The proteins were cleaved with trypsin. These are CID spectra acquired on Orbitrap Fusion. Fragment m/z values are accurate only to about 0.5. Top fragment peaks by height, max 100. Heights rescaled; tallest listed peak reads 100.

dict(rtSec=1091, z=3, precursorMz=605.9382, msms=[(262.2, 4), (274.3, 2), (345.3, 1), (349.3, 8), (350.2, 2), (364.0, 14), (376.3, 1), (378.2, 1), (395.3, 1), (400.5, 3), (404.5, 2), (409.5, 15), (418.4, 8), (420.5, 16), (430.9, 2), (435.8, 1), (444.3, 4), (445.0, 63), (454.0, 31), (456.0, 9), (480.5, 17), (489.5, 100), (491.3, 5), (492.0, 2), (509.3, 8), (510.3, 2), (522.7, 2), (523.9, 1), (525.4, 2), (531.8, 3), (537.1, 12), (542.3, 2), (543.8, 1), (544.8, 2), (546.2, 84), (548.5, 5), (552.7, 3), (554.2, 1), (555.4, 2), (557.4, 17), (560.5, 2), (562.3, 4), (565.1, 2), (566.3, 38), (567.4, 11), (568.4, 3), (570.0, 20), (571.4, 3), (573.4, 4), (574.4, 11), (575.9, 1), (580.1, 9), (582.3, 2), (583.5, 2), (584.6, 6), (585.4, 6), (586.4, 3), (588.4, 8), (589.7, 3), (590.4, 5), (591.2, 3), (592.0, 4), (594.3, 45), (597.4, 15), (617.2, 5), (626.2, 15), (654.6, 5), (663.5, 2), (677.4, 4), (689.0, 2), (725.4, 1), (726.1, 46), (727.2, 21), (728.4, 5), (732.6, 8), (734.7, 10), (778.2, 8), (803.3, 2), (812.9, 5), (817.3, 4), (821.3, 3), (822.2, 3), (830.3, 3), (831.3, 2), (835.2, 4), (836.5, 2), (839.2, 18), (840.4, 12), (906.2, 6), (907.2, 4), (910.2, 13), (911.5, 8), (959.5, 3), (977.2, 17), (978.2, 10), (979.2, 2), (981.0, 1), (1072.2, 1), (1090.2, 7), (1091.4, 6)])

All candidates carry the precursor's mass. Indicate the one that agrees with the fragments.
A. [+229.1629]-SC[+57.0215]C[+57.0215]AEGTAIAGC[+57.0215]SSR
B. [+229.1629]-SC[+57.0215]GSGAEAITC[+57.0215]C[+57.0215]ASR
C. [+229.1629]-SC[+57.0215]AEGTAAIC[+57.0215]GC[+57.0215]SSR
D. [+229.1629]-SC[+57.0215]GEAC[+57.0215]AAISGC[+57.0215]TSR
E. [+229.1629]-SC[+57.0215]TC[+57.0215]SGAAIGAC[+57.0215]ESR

Choice C, [+229.1629]-SC[+57.0215]AEGTAAIC[+57.0215]GC[+57.0215]SSR.

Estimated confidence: 99%
Fragment ions:
mz,ion
489.5,b8^2
546.2,b9^2
726.1,y6
566.3,y5
454.0,b7^2
727.2,y6+i
570.0,y11^2
839.2,y7
977.2,b8
420.5,y7^2
910.2,y8
567.4,y5+i
734.7,b12^2
978.2,b8+i
456.0,y8^2
349.3,y3
509.3,y4
778.2,b13^2
906.2,b7
262.2,y2
907.2,b7+i
817.3,b6-H2O
835.2,b6
350.2,y3+i
510.3,y4+i